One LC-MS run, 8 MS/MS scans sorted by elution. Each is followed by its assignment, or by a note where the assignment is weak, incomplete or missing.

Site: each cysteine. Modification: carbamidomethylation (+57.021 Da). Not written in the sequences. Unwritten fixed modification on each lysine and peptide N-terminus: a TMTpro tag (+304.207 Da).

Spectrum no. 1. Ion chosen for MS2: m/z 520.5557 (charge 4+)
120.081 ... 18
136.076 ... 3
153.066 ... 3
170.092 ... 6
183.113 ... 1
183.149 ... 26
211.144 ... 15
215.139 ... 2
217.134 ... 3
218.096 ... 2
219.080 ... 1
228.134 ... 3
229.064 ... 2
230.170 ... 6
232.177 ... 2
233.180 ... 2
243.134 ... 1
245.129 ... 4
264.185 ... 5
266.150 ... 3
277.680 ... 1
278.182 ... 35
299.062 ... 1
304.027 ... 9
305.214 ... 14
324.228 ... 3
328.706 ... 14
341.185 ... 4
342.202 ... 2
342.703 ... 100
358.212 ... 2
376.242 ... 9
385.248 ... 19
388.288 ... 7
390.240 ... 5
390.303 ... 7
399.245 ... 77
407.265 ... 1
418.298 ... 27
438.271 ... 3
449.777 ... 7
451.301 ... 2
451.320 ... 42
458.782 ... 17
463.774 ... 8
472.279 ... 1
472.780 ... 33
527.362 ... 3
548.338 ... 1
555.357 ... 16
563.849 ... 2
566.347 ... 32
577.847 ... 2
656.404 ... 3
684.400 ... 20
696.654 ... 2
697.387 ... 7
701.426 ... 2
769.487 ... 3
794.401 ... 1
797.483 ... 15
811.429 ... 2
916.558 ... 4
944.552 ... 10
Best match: IHELFPLLNMDK at M+1 99%
Peak assignments:
120.081	imm. F
183.149	int. PL-CO
211.144	int. PL
215.139	int. EL-CO
217.134	int. FP-CO
228.134	int. LN
243.134	int. EL
245.129	int. FP
278.182	b2++
305.214	whole tag
324.228	int. PLL
342.703	b3++
358.212	int. LFP
390.240	b4-H2O++
390.303	a1+
399.245	b4++
418.298	b1+
438.271	int. PLLN
451.320	y1+
463.774	b5-H2O++
472.780	b5++
527.362	a2+
548.338	y2-H2O+
555.357	b2+
566.347	y2+
577.847	b7++
656.404	a3+
684.400	b3+
697.387	y3+
769.487	a4+
794.401	y4-NH3+
797.483	b4+
811.429	y4+
916.558	a5+
944.552	b5+

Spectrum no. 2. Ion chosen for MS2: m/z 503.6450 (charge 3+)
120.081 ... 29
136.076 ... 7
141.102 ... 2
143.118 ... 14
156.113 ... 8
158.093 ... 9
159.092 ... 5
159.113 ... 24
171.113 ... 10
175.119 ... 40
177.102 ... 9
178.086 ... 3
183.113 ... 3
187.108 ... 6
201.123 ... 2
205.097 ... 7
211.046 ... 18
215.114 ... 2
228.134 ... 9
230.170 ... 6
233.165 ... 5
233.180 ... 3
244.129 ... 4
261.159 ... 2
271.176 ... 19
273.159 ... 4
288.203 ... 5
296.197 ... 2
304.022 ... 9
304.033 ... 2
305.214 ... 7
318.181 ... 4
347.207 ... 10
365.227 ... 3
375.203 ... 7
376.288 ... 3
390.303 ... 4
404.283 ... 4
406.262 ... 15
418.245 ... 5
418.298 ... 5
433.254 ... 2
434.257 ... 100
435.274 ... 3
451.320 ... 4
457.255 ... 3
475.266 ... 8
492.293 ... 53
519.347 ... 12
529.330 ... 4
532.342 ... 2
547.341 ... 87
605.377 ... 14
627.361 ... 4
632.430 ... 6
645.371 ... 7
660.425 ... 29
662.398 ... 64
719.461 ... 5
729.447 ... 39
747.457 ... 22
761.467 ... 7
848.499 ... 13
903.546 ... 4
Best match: ELLSVGLGFLR at M+1 99%
Peak assignments:
120.081	imm. F
143.118	int. GL-CO
158.093	y1-NH3+
159.113	int. SV-CO
171.113	int. GL
175.119	y1+
177.102	int. GF-CO
183.113	int. LS-H2O
187.108	int. SV
201.123	int. LS
205.097	int. GF
228.134	int. GLG
233.165	int. FL-CO
244.129	int. SVG
261.159	int. FL
271.176	y2-NH3+
288.203	y2+
305.214	whole tag
318.181	int. LGF
375.203	int. GLGF
406.262	a1+
418.245	y3-NH3+
434.257	b1+
435.274	y3+
475.266	y4-NH3+
492.293	y4+
519.347	a2+
529.330	b2-H2O+
547.341	b2+
605.377	y5+
632.430	a3+
645.371	y6-NH3+
660.425	b3+
662.398	y6+
719.461	a4+
729.447	b4-H2O+
747.457	b4+
761.467	y7+
848.499	y8+
903.546	b6+

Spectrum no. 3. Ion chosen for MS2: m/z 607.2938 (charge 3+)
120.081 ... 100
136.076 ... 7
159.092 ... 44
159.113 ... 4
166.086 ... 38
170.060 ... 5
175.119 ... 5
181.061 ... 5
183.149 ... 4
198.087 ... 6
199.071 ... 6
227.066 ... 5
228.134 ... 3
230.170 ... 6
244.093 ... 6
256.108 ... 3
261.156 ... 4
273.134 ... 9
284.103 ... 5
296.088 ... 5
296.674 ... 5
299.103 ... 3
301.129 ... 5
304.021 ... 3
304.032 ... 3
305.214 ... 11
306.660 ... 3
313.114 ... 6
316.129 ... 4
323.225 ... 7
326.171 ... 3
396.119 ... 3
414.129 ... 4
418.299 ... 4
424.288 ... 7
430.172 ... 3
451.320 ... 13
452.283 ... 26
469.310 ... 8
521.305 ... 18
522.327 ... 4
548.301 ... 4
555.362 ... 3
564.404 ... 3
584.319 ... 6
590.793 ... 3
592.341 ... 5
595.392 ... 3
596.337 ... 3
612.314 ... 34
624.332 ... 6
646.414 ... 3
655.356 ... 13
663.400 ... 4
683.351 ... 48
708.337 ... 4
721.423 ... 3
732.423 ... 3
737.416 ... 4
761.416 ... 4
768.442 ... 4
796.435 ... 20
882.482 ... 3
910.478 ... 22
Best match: FCALNWEDQSVF 99%
Peak assignments:
120.081	imm. F
159.092	imm. W
166.086	y1+
228.134	int. LN
244.093	int. DQ
273.134	int. NW-CO
301.129	int. NW
305.214	whole tag
316.129	int. WE
424.288	a1+
430.172	int. NWE
452.283	b1+
584.319	a2+
612.314	b2+
655.356	a3+
683.351	b3+
768.442	a4+
796.435	b4+
882.482	a5+
910.478	b5+

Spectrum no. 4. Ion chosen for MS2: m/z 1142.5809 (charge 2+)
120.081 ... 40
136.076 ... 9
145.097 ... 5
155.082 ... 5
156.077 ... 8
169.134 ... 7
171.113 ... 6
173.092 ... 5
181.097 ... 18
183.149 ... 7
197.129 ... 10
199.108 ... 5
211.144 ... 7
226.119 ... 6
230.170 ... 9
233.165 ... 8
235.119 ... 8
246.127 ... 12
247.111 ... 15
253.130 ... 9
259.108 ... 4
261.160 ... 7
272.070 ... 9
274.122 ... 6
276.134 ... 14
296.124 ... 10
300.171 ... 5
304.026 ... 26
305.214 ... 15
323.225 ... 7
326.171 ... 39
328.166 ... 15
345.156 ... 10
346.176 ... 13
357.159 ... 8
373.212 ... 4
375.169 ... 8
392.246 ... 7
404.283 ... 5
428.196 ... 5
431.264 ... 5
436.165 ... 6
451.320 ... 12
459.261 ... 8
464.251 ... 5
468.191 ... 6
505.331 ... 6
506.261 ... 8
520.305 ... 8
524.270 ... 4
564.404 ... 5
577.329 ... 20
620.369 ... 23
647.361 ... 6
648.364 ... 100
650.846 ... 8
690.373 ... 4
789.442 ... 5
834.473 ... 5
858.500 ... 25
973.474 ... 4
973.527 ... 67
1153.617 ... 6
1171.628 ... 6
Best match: SQGAPLDPTFLFQCITAN 60%; alternatively something unlisted 40%
Peak assignments:
120.081	imm. F
226.119	int. GAP
305.214	whole tag
326.171	int. PLD
328.166	int. PTF-H2O
346.176	int. PTF
357.159	int. CIT-H2O
375.169	int. CIT
392.246	b1+
436.165	int. FQC
459.261	int. PTFL
520.305	b2+
524.270	int. PLDPT
577.329	b3+
620.369	a4+
648.364	b4+
858.500	b6+
973.527	b7+
1153.617	b9-H2O+
1171.628	b9+

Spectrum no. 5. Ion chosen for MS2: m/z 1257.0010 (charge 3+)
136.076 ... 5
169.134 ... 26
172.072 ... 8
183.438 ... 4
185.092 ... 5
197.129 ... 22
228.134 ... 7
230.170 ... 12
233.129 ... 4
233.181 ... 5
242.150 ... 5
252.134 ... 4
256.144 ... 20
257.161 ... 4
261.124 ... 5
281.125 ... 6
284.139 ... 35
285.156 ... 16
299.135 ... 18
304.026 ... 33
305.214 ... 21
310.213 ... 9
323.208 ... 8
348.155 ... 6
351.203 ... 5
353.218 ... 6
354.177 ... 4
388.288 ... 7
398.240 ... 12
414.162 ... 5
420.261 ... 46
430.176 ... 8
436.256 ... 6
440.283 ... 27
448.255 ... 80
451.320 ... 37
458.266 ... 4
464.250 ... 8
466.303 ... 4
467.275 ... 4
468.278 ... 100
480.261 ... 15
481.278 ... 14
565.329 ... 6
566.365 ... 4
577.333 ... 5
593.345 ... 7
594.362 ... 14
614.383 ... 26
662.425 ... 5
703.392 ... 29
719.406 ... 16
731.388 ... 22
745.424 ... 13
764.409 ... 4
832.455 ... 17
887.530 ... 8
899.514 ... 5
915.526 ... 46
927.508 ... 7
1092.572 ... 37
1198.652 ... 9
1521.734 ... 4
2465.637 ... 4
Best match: YPPGPVPWPVLGNLLQVDPSNMPYSMYK at M+1 90%
Peak assignments:
136.076	imm. Y
252.134	int. PPG
281.125	int. PSN-H2O
285.156	int. LGN
299.135	int. PSN
305.214	whole tag
310.213	int. PVL
348.155	int. PYS
351.203	int. PGPV
398.240	int. LGNL
414.162	int. DPSN
430.176	int. PSNM
440.283	a1+
448.255	int. PPGPV
451.320	y1+
468.278	b1+
480.261	int. PVPW
481.278	int. PVLGN
565.329	b2+
593.345	int. PWPVL
594.362	int. PVLGNL
614.383	y2+
719.406	b4+
745.424	y3+
832.455	y4+
887.530	a6+
915.526	b6+
1092.572	y6+
1198.652	b8+
1521.734	y10+

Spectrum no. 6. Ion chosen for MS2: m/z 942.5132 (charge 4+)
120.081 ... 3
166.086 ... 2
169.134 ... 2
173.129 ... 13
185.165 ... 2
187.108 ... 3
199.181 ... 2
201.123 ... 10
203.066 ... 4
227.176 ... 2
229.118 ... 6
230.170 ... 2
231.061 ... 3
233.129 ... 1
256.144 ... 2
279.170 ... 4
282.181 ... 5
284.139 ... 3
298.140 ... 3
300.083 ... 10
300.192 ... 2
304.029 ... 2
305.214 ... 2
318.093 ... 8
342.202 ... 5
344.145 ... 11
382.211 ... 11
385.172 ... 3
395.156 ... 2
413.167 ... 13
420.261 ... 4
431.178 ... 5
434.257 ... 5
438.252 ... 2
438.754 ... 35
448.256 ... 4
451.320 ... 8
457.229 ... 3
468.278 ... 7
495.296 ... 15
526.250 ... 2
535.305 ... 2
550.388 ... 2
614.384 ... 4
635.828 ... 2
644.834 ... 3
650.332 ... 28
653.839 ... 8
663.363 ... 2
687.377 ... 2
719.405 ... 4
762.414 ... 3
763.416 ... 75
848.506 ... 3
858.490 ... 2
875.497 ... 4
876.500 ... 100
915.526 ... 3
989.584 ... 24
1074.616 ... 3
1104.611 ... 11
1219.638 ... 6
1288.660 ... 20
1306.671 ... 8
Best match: YPPGPVPWPVLGNLLQVDLSN(+0.98)MPYSLYK 30%; alternatively YPPGPVPWPVLGN(+0.98)LLQVDLSNMPYSLYK 20%; alternatively YPPGPVPWPVLGNLLQ(+0.98)VDLSNMPYSLYK 5%; alternatively something unlisted 45%
Peak assignments (best match):
305.214	whole tag
451.320	y1+
468.278	b1+
614.384	y2+
719.405	b4+
915.526	b6+
1074.616	y6+

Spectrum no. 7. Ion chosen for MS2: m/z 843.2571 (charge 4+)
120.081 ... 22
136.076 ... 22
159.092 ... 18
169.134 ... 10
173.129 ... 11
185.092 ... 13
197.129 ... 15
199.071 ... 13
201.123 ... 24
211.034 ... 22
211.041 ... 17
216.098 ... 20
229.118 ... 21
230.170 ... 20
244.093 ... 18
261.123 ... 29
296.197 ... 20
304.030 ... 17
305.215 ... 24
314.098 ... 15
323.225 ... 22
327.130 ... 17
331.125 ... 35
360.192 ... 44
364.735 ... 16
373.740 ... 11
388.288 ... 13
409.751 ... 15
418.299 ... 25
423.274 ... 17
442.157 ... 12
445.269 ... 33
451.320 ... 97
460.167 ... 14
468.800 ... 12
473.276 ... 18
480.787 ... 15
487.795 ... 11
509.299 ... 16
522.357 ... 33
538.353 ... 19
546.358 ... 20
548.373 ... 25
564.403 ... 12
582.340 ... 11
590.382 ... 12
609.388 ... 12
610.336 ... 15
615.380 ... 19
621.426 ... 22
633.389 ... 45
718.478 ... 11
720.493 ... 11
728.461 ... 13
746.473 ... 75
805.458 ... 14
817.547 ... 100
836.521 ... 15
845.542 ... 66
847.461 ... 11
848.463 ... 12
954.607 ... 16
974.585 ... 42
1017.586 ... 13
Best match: LQSLVESQDLVISLLPYVLHPVVAK at M+1 98%
Peak assignments:
136.076	imm. Y
169.134	int. PV-CO
173.129	int. SL-CO
197.129	int. PV
201.123	int. SL
216.098	int. QS
229.118	int. VE
244.093	int. QD
261.123	int. PY
296.197	int. PVV
305.215	whole tag
331.125	int. SQD
360.192	int. PYV
418.299	b1+
451.320	y1+
460.167	int. ESQD
473.276	int. LPYV
522.357	y2+
546.358	b2+
610.336	int. PYVLH
615.380	b3-H2O+
621.426	y3+
633.389	b3+
718.478	a4+
720.493	y4+
728.461	b4-H2O+
746.473	b4+
817.547	y5+
845.542	b5+
954.607	y6+
974.585	b6+

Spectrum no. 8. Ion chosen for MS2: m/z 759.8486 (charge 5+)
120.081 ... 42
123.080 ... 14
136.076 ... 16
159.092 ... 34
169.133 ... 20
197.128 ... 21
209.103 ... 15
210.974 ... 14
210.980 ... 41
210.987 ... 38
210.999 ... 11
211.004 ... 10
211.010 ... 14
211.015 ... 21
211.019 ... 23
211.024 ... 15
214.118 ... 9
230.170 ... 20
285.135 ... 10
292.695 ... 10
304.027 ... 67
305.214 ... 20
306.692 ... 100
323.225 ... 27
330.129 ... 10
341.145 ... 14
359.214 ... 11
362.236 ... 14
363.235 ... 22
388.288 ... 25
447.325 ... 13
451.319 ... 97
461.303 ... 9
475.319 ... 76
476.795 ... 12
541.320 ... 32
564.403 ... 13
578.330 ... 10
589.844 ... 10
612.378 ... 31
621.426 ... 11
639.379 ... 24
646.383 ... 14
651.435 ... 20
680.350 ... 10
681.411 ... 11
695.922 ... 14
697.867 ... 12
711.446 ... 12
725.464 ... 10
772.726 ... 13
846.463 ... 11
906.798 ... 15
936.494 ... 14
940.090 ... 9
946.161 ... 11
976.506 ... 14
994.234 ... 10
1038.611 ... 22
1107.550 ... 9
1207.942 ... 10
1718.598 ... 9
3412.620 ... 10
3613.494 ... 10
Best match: GIHLINEPVIFHAVFSMIKPFLTEK at M+2 99%
Peak assignments:
120.081	imm. F
169.133	int. PV-CO
197.128	int. PV
209.103	int. HA
285.135	int. FH
305.214	whole tag
306.692	b3++
341.145	int. NEP
362.236	b1+
363.235	b4++
447.325	a2+
451.319	y1+
475.319	b2+
476.795	b6++
541.320	b7++
589.844	b8++
612.378	b3+
639.379	b9++
681.411	y3+
695.922	b10++
725.464	b4+
1038.611	y6+

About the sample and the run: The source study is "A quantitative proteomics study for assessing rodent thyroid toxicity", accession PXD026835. Biological source: Rattus norvegicus. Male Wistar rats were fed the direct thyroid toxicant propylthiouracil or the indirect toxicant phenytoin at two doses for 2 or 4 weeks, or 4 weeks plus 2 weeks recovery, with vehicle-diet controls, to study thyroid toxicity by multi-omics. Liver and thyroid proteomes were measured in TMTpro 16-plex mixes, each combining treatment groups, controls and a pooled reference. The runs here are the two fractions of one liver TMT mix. Experimental condition: strain: Wistar (RjHan:WI), male; material: liver; fraction: 1. Protease used: trypsin. Acquired on Q Exactive HF with HCD.